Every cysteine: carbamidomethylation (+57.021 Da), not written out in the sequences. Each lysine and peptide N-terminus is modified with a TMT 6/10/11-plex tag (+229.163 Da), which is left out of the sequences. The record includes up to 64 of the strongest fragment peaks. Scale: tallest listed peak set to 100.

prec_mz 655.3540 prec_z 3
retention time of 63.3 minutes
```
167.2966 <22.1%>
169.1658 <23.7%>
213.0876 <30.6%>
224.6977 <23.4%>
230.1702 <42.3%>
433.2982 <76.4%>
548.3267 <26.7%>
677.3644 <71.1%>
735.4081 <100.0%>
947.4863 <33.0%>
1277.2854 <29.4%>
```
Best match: FGMVAPDVQIEDGK
How sure: 90%
PTMs: only the fixed ones
Elemental formula: C82[13C]8H144N18[15N]2O26S
Monoisotopic mass: 1963.0490 Da
Error: -4.5 ppm
Bonds covered: 5 of 13
Taxon: Danio rerio
Measured neutral mass: 1963.040 Da
Order not fixed by the main ion series: F1-A5, P6-D7, V8-I10, G13-K14
Peaks accounted for:
213.09	PD internal
230.17	whole tag
433.30	y2
548.33	y3
677.36	y4
735.41	b5
947.49	b7

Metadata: Derived from Danio rerio. Recorded for this sample: material: testis; time: 21 days exposure. Protease used: trypsin. Data acquired on Q Exactive.